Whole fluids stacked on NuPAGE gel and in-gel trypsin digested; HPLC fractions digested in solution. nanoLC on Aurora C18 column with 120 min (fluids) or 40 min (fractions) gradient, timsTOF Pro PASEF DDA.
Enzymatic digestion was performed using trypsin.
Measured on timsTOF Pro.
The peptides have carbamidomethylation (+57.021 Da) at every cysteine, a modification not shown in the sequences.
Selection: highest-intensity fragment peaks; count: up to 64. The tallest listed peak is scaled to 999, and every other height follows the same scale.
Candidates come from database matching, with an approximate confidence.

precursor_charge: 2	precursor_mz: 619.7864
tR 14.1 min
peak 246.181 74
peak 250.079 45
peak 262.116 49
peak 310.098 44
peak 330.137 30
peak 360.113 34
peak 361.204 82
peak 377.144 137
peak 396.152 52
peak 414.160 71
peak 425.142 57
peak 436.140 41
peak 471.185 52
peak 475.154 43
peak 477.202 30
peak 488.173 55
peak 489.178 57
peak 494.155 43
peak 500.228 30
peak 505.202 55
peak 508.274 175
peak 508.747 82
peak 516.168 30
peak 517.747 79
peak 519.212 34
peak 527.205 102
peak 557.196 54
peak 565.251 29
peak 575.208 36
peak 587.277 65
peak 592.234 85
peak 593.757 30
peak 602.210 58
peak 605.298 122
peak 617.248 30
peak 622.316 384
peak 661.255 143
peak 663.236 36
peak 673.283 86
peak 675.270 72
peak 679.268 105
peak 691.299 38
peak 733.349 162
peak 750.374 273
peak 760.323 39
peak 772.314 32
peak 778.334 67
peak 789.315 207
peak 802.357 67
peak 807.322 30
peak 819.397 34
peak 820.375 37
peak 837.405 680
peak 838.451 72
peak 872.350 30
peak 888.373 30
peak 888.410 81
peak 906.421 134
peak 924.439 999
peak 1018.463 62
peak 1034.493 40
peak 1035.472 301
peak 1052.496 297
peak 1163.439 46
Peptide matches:
#1 GEQSSQNFDVK (confidence 0.99)
Error: +0.6 ppm | Matched intensity: 61% | Bonds covered: 8 of 10 | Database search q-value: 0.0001 | Stretches of unproven order: G1-E2, V10-K11
Fragment assignments:
924.439  y8
837.405  y7
622.316  y5
1035.472  y9-NH3
1052.496  y9
750.374  y6
508.274  y4
733.349  y6-NH3
377.144  internal-NFD
906.421  y8-H2O
361.204  y3
517.747  y9-H2O(2+)
246.181  y2
505.202  internal-QNFD
471.185  b5-H2O
262.116  internal-NF
1034.493  y9-H2O
820.375  y7-NH3
819.397  y7-H2O
617.248  b6
330.137  internal-SQN